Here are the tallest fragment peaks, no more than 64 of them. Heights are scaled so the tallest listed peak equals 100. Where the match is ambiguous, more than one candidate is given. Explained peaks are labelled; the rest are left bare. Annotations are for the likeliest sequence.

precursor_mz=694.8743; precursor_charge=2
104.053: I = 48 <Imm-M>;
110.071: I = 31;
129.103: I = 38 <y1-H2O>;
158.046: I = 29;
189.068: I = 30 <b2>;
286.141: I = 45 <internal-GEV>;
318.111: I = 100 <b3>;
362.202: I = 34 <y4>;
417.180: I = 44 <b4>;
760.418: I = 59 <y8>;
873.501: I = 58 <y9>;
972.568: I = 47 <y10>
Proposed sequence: MGEVVLAVDIGGTK (highly likely, 90%)
Modifications: none
Chemical formula: C60H105N15O20S
Calculated mass: 1387.7381 Da
Mass error: -2.9 ppm
Share of listed intensity explained: 89%
Backbone bonds with an ion: 6 of 13
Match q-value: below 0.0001
Observed mass: 1387.734 Da

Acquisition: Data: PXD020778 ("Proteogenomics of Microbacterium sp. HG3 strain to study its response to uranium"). Organism: Microbacterium sp. Sample details: strain: HG3. Enzymatic digestion was performed using trypsin. Measured on Q Exactive HF.